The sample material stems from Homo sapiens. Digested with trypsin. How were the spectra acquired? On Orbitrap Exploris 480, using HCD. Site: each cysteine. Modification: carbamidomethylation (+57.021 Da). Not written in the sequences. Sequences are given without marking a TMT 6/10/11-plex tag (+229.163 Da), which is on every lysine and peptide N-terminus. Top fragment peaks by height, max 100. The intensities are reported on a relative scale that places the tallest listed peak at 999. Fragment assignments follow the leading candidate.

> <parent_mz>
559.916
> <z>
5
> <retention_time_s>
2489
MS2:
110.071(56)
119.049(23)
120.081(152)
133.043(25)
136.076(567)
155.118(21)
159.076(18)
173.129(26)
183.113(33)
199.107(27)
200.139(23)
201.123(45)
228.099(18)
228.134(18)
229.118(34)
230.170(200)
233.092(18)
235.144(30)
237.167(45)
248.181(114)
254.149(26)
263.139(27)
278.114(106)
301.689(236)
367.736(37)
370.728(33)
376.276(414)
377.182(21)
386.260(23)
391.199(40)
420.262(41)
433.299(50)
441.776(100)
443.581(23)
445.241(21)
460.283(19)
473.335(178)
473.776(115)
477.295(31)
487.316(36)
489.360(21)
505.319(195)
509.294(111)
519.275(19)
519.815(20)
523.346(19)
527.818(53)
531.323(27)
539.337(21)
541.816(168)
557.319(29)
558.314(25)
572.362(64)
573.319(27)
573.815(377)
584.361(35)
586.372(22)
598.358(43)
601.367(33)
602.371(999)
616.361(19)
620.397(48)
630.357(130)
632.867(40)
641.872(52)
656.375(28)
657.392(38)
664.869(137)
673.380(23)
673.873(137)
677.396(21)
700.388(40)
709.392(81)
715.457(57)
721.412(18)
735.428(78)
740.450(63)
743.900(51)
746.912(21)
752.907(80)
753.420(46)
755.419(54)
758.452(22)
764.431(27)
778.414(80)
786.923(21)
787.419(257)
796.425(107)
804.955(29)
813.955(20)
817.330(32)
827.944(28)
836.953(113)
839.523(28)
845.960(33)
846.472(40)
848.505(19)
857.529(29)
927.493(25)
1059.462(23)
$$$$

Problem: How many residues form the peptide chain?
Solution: Number of residues: 19.

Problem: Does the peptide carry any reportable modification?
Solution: Yes. Modification list: oxidation on M1.

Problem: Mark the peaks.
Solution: 376.28: y1 +K; 505.32: y2 +E; 602.37: y3 +P; 301.69: y3^2; 715.46: y4 +L; 367.74: b2^2 +M(ox)K; 473.78: b4^2 +PD; 509.29: b5^2 +A; 573.82: b6^2 +E; 630.36: b7^2 +L; 673.87: b8^2 +S; 709.39: b9^2 +A; 752.91: b10^2 +S; 796.43: b11^2 +S; 845.96: b12^2 +V; 927.49: b13^2 +Y; 584.36: y3-H2O; 664.87: b8-H2O^2; 700.39: b9-H2O^2; 743.90: b10-H2O^2; 787.42: b11-H2O^2; 836.95: b12-H2O^2; 159.08: SA internal; 173.13: LS-CO internal; 183.11: LS-H2O internal; 200.14: NL-CO internal; 201.12: LS internal; 228.13: NL internal; 235.14: VY-CO internal; 263.14: VY internal; 278.11: YN internal; 377.18: VYN internal; 391.20: YNL internal; 136.08: immonium Y; 230.17: tag ion

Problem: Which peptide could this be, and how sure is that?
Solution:
1) M(ox)KPDAELSASSVYNLLPEK | 98%

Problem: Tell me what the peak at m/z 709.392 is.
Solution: m/z 709.392 represents b9^2, namely the first 9 residues (MKPDAELSA), charge 2+.

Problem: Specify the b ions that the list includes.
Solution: b2, b4, b5, b6, b7, b8, b9, b10, b11, b12 and b13.

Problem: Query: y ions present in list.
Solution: y1, y2, y3 and y4.